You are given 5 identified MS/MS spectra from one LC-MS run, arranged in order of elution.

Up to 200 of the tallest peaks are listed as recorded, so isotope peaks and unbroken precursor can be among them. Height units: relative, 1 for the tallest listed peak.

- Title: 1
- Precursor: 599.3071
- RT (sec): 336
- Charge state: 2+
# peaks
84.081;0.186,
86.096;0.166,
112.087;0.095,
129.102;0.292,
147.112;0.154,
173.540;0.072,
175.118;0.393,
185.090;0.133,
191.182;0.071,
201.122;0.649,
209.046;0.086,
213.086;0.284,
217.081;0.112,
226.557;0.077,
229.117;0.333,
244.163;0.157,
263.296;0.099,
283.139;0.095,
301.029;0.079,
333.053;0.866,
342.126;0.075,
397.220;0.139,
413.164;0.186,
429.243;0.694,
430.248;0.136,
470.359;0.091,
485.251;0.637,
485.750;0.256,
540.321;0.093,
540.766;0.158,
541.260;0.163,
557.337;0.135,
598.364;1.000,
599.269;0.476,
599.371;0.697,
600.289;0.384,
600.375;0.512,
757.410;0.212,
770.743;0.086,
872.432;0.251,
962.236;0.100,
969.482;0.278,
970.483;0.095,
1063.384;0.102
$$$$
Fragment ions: 147.112 [y1+ +K]; 429.243 [y4+ +PGQ]; 557.337 [y5+ +K]; 757.410 [y7+ +EA]; 872.432 [y8+ +D]; 969.482 [y9+ +P]; 485.251 [y9++]; 229.117 [b2+ +VE]; 129.102 [y1-H2O+]; 540.766 [y10-H2O++]; 541.260 [y10-NH3++]; 201.122 [a2+]; 185.090 [PD-CO internal]; 213.086 [PD internal]; 283.139 [PGQ internal]; 342.126 [EPD internal]; 413.164 [PDEA internal]; 84.081 [Imm-K-NH3]; 430.248 [y4+ isotope]; 485.750 [y9++ isotope]; 970.483 [y9+ isotope]
Proposed peptide: VEPDEAKPGQK 0.99
Elemental formula: C51H84N14O19
Bonds covered: 6 of 10
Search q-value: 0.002
Precursor neutral mass: 1196.600 Da

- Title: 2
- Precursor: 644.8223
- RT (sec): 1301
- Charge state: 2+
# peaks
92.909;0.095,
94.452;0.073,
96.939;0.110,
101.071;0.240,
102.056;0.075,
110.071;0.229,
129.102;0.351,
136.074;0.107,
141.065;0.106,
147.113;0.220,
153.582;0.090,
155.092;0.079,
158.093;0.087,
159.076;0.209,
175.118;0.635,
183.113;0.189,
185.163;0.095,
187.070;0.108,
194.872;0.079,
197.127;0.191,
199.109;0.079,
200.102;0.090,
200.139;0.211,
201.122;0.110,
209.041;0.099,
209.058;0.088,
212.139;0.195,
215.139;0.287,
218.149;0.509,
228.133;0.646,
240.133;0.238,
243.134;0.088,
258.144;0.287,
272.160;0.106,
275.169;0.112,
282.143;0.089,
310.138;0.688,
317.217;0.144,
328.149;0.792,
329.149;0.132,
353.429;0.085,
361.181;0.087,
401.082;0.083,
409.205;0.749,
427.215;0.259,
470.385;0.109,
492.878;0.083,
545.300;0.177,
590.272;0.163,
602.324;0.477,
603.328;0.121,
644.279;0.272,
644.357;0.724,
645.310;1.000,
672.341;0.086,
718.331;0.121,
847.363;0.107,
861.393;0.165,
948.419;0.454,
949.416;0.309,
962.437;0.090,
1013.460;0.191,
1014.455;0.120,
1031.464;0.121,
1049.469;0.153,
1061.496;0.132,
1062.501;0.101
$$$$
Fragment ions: 147.113 [y1+ +K]; 275.169 [y2+ +Q]; 590.272 [y5+ +EAD]; 718.331 [y6+ +Q]; 847.363 [y7+ +E]; 948.419 [y8+ +T]; 1061.496 [y9+ +I]; 228.133 [b3+ +AGV]; 129.102 [y1-H2O+]; 258.144 [y2-NH3+]; 101.071 [a2+]; 200.139 [a3+]; 102.056 [Imm-E]; 949.416 [y8+ isotope]; 1062.501 [y9+ isotope]
Proposed peptide: AGVITEQEADQK 0.99
Elemental formula: C53H89N15O22
Bonds covered: 7 of 11
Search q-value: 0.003
Precursor neutral mass: 1287.630 Da

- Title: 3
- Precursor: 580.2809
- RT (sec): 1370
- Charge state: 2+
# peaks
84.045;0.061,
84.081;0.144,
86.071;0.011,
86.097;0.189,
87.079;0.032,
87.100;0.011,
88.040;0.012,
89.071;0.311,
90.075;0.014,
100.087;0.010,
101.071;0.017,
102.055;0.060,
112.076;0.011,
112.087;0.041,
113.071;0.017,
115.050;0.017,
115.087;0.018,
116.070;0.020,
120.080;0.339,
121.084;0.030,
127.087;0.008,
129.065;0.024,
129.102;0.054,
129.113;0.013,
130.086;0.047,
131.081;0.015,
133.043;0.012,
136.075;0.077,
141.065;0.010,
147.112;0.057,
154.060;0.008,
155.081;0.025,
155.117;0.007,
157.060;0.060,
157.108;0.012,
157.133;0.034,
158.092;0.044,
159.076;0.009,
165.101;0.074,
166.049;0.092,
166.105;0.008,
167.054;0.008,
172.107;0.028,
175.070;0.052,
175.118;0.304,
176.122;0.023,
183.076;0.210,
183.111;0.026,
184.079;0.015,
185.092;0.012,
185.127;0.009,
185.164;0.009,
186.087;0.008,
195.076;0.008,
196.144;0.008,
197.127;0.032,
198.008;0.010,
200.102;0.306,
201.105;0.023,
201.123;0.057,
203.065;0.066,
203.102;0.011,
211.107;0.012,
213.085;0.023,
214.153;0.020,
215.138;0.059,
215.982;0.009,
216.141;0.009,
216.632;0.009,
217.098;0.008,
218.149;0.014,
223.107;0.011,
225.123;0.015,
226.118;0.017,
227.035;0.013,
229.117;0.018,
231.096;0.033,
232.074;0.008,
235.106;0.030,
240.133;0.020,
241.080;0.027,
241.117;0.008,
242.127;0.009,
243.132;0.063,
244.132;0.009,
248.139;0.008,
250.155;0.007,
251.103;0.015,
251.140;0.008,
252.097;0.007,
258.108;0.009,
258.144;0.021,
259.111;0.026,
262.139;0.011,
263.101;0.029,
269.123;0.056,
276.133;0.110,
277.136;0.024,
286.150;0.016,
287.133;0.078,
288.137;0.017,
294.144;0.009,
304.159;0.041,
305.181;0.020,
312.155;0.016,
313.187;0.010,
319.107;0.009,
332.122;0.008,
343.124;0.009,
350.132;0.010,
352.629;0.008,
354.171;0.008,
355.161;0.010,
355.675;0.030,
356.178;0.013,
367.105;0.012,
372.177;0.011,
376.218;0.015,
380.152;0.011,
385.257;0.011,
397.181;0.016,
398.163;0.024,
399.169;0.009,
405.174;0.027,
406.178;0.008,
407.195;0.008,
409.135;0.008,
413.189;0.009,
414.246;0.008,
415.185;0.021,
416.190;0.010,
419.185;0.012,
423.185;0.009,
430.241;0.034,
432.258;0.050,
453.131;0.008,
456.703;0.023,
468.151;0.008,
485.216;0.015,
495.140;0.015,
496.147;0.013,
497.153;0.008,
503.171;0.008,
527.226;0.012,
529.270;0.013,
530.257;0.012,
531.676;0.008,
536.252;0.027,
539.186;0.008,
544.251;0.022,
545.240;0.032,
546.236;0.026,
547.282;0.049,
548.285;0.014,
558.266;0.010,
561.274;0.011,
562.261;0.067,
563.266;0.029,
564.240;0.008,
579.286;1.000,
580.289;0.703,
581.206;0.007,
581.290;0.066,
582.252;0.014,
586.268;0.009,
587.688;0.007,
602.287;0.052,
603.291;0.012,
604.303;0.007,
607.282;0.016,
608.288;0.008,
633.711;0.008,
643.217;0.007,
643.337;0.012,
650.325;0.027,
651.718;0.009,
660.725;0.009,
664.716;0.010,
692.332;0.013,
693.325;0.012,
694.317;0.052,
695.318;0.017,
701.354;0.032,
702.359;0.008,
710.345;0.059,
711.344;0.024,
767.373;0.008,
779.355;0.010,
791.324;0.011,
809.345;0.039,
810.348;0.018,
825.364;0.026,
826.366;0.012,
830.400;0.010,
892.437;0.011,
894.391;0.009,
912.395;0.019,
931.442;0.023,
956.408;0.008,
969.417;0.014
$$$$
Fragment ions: 116.070 [y1+ +P]; 430.241 [y4+ +TGR]; 602.287 [y6+ +GD]; 701.354 [y7+ +V]; 830.400 [y8+ +E]; 931.442 [y9+ +T]; 229.117 [b2+ +EV]; 211.107 [b2-H2O+]; 312.155 [b3-H2O+]; 102.055 [a1+]; 201.123 [a2+]; 84.045 [Imm-E-H2O]; 88.040 [Imm-D]; 112.087 [Imm-R-NH3]; 129.113 [Imm-R]; 603.291 [y6+ isotope]; 702.359 [y7+ isotope]
Proposed peptide: EVTEVGDTGRP 0.90
Elemental formula: C47H78N14O20
Bonds covered: 6 of 10
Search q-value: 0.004
Precursor neutral mass: 1158.547 Da

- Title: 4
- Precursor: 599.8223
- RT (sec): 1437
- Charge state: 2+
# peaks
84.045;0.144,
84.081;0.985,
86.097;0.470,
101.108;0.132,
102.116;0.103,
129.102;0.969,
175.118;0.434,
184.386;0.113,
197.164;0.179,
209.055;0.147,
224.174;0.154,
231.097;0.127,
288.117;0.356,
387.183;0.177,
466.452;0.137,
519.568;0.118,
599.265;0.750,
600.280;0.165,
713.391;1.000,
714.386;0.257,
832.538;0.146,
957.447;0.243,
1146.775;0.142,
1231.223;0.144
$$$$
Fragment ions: 175.118 [y1+ +R]; 713.391 [y6+]; 957.447 [y8+ +ED]; 224.174 [b2-H2O+]; 101.108 [a1+]; 84.045 [Imm-E-H2O]; 84.081 [Imm-K-NH3]; 86.097 [Imm-L/I]
Proposed peptide: KIEDPAQIER 0.90
Elemental formula: C51H87N15O18
Bonds covered: 3 of 9
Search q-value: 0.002
Precursor neutral mass: 1197.630 Da

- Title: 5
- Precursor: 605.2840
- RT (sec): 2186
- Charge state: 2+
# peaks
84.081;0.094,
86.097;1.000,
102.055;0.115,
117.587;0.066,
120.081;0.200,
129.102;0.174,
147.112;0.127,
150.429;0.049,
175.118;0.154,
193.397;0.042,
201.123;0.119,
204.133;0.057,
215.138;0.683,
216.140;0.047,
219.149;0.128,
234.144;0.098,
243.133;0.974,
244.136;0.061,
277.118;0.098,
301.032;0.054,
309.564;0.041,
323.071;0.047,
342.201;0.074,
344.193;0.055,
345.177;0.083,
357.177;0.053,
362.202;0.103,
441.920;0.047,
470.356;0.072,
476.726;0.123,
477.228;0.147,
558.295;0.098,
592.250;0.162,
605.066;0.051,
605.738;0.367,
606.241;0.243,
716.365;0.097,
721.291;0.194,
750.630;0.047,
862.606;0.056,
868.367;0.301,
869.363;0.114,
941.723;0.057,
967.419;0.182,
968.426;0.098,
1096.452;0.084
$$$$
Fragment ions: 147.112 [y1+ +K]; 234.144 [y2+ +S]; 362.202 [y3+ +Q]; 477.228 [y4+ +D]; 592.250 [y5+ +D]; 721.291 [y6+ +E]; 868.367 [y7+ +F]; 243.133 [b2+ +IE]; 342.201 [b3+ +V]; 129.102 [y1-H2O+]; 344.193 [y3-H2O+]; 345.177 [y3-NH3+]; 215.138 [a2+]; 277.118 [FE internal]; 84.081 [Imm-K-NH3]; 86.097 [Imm-L/I]; 102.055 [Imm-E]; 120.081 [Imm-F]; 216.140 [a2+ isotope]; 244.136 [b2+ isotope]; 869.363 [y7+ isotope]
Proposed peptide: IEVFEDDQSK 0.99
Elemental formula: C52H80N12O21
Bonds covered: 8 of 9
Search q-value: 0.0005
Precursor neutral mass: 1208.553 Da

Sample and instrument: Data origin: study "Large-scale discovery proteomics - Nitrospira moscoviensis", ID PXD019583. Sample: Nitrospira moscoviensis. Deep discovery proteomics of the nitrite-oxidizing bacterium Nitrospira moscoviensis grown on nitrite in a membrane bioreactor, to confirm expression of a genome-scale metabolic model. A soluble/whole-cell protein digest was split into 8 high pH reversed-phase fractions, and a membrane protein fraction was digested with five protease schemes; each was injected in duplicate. Conditions of this sample: run type: fraction series; strain: M-1; genome: NZ_CP011801.1; material: cells; medium: NOB mineral salts medium with nitrite; setting: membrane bioreactor, steady state; extract: soluble protein fraction, high pH reversed-phase fractionated; fraction: high pH fraction 1. Digest: trypsin. MS/MS acquired on Q Exactive.